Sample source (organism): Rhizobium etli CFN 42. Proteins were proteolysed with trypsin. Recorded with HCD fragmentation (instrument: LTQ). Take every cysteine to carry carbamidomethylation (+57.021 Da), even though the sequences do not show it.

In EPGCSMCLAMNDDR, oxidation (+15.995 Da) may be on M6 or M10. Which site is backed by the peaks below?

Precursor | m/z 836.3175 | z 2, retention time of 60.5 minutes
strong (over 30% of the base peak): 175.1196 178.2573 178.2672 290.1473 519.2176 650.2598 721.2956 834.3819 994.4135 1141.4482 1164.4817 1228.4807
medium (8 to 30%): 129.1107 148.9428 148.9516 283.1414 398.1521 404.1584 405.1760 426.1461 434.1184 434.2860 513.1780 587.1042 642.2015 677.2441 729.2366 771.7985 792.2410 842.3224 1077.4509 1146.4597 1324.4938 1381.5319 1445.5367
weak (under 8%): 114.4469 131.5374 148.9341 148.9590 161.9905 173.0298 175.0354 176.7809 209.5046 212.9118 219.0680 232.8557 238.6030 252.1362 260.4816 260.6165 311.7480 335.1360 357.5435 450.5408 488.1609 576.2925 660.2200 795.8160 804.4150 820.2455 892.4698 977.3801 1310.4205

With the modification on M6 there is a fit to y_5 at 650.2598, y_6 at 721.2956 and y_8 at 994.4135; with it on M10 there is not. The site is M6, and the peptide is written EPGCSM(+15.99)CLAMNDDR.

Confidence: 0.99
Peak assignments: 175.12 y_1, 290.15 y_2, 405.18 y_3, 426.15 b_4-H2O, 513.18 b_5-H2O, 519.22 y_4, 650.26 y_5, 660.22 b_6-H2O, 721.30 y_6, 771.80 y_13 2+, 820.25 b_7-H2O, 834.38 y_7, 977.38 y_8-NH3, 994.41 y_8, 1077.45 y_9-CH4SO, 1141.45 y_9, 1164.48 y_10-CH4SO, 1228.48 y_10, 1381.53 y_12-CH4SO, 1445.54 y_12